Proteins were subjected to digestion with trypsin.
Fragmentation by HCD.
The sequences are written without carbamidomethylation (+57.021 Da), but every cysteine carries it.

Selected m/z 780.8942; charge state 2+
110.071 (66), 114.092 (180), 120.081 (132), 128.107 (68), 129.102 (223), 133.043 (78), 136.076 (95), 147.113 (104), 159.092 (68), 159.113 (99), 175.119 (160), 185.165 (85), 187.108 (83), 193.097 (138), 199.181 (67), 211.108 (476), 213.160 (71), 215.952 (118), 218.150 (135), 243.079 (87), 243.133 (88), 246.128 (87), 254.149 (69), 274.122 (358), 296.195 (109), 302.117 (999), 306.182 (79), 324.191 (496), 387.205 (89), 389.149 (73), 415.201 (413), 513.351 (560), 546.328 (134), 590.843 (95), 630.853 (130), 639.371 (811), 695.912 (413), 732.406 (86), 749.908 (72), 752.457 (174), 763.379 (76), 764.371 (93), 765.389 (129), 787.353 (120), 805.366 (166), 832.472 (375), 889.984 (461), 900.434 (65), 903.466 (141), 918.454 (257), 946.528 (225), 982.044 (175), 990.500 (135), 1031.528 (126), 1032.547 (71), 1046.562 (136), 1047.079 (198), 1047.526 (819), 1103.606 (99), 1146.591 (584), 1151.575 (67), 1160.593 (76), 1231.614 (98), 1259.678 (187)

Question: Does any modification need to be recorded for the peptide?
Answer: Yes, the peptide is modified: acetylation on the N-terminus.

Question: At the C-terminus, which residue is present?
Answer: Lysine (K)

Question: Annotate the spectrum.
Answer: b2 = 302.117, y11 = 1047.526, y12 = 1146.591, b3 = 415.201, a2 = 274.122, y1-18 = 129.102, y13 = 1259.678, a1 = 114.092, y9 = 903.466, y10 = 990.500, y2 = 218.150, y6 = 546.328, y1 = 147.113, a3 = 387.205, y7 = 732.406, imm C(cam) = 133.043, imm W = 159.092

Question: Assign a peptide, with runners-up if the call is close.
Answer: (ac)-VCIVGSGNWGSAIAK, 0.85

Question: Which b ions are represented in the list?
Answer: b2 and b3.

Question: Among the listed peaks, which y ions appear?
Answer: y1, y2, y6, y7, y9, y10, y11, y12 and y13.

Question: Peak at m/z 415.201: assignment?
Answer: The ion observed at m/z 415.201 is b3. It represents the first 3 residues (VCI), charge 1+.